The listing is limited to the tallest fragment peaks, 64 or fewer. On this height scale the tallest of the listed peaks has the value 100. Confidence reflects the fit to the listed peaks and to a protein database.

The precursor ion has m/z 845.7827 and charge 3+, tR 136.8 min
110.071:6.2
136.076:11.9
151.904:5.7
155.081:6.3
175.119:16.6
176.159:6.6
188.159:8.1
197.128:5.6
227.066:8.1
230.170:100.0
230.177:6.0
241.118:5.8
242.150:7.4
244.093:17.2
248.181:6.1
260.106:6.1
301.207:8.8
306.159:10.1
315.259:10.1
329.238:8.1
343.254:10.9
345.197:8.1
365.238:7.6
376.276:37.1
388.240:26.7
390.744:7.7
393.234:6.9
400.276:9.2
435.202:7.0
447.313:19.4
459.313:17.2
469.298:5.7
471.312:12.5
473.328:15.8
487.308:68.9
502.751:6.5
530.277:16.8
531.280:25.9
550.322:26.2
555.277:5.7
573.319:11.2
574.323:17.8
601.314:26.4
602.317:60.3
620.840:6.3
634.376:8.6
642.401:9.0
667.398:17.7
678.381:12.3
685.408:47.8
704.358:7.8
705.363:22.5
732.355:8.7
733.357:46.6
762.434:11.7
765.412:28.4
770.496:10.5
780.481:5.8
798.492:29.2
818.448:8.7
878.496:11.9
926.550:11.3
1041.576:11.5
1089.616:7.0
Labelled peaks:
m/z 376.276: y1 +K[TMT6plex]
m/z 447.313: y2 +A
m/z 550.322: y3 +C
m/z 678.381: y4 +Q
m/z 765.412: y5 +S
m/z 878.496: y6 +L
m/z 301.207: b1 +[TMT6plex]-A
m/z 388.240: b2 +S
m/z 487.308: b3 +V
m/z 685.408: b5 +PT
m/z 798.492: b6 +I
m/z 926.550: b7 +Q
m/z 1041.576: b8 +D
m/z 469.298: b3-H2O
m/z 667.398: b5-H2O
m/z 780.481: b6-H2O
m/z 459.313: a3
m/z 770.496: a6
m/z 555.277: internal-PTIQD
m/z 230.170: tag ion
Candidate peptides: {"[TMT6plex]-ASVPTIQDQASAMQLSQCAK[TMT6plex]": "secure, 99%"}
Elemental formula: C101[13C]8H185N27[15N]2O35S2
Calculated mass: 2534.3238 Da
Precursor mass error: +1.0 ppm
Intensity explained: 48%
Bonds covered: 13 of 19
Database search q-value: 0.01
Precursor neutral mass: 2534.326 Da
Residues the ladder does not order: P4-T5, Q9-Q14

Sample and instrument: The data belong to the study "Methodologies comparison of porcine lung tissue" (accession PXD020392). Sample origin: Sus scrofa domesticus. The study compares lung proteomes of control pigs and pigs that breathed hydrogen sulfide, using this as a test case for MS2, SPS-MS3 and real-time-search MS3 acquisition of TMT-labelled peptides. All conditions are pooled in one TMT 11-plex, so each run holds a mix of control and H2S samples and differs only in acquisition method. The sample: material: lung tissue; tmt mix: control and hydrogen sulfide inhalation lung samples; fraction: fraction 4. Proteolytic enzyme: trypsin. Peptides were fragmented with HCD and the spectra were recorded on Orbitrap Fusion Lumos.